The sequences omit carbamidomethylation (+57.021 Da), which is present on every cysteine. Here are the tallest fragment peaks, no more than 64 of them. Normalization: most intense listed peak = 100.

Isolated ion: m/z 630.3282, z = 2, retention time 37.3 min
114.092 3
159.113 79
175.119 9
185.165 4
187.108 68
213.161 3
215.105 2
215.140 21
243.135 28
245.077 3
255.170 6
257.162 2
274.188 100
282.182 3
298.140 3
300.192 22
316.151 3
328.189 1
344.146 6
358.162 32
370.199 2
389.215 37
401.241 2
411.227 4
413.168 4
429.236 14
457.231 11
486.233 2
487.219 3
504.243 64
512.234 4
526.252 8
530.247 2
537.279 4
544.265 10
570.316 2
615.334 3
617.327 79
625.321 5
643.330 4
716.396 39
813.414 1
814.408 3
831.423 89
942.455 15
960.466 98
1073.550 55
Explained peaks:
| m/z | ion |
|---|---|
| 159.113 | a2 |
| 175.119 | y1 |
| 185.165 | internal VI-CO |
| 187.108 | b2 |
| 213.161 | internal VI |
| 215.105 | internal DV |
| 215.140 | internal IE-CO |
| 243.135 | internal IE |
| 245.077 | internal ED |
| 257.162 | y2-NH3 |
| 274.188 | y2 |
| 282.182 | b3-H2O |
| 300.192 | b3 |
| 328.189 | internal DVI |
| 344.146 | internal EDV |
| 358.162 | internal IED |
| 389.215 | y3 |
| 401.241 | a4 |
| 411.227 | b4-H2O |
| 429.236 | b4 |
| 457.231 | internal VIED |
| 486.233 | y4-H2O |
| 487.219 | y4-NH3 |
| 504.243 | y4 |
| 526.252 | b5-H2O |
| 537.279 | y9++ |
| 544.265 | b5 |
| 615.334 | a6 |
| 617.327 | y5 |
| 625.321 | b6-H2O |
| 643.330 | b6 |
| 716.396 | y6 |
| 813.414 | y7-H2O |
| 831.423 | y7 |
| 942.455 | y8-H2O |
| 960.466 | y8 |
| 1073.550 | y9 |
ID: SVIEDVIN(deam)DVR
P(correct): 99%
Mass error: +1.1 ppm
Explained intensity: 97%
Bonds covered: 9 of 10
Source protein: Transcription initiation factor IIA subunit 1 (GTF2A1, P52655)
Location: 16-26
Measured neutral mass: 1258.642 Da
Stretches of unproven order: S1-V2

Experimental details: The specimen is from Homo sapiens. enzyme=trypsin. Note that fragmentation was by HCD.